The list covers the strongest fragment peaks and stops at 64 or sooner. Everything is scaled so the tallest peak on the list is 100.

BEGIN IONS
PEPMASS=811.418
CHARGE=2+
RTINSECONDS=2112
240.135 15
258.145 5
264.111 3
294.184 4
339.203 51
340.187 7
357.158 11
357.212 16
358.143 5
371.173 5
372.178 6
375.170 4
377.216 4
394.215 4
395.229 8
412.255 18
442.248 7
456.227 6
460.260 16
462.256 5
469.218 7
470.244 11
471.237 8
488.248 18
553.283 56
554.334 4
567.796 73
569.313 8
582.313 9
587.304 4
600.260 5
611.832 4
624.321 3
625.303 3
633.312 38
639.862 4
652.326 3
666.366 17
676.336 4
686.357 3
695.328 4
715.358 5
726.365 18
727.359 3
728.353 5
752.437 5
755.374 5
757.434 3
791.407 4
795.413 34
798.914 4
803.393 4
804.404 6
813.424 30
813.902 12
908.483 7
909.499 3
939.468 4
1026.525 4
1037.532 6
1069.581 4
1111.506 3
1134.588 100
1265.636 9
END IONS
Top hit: GISVMPEIEIPGHSR
Certainty: 99%
Formula: C70H116N20O22S
Calculated mass: 1620.8294 Da
Matched intensity: 69%
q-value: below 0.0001
Neutral mass: 1620.821 Da
Residues whose order the peaks leave open: G1-I2, G12-R15
Fragment matches: 240.14 -> b3-H2O, 258.15 -> b3, 339.20 -> b4-H2O, 340.19 -> internal PEI, 357.21 -> b4, 358.14 -> internal MPE, 456.23 -> y4, 460.26 -> a5, 470.24 -> b5-H2O, 488.25 -> b5, 553.28 -> y5, 567.80 -> y10²⁺, 582.31 -> internal PEIEI, 624.32 -> y11-H2O²⁺, 633.31 -> y11²⁺, 666.37 -> y6, 715.36 -> b14-H2O²⁺, 726.37 -> y13²⁺, 795.41 -> y7, 908.48 -> y8, 1037.53 -> y9, 1134.59 -> y10, 1265.64 -> y11

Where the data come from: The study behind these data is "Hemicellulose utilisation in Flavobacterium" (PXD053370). The sample was taken from Flavobacterium sp. F52. Experimental condition: strain: DSM2064 (UW101); material: whole cells; medium: minimal A medium with xyloglucan. Proteolysis was carried out with trypsin. What were the spectra measured on? Orbitrap Fusion.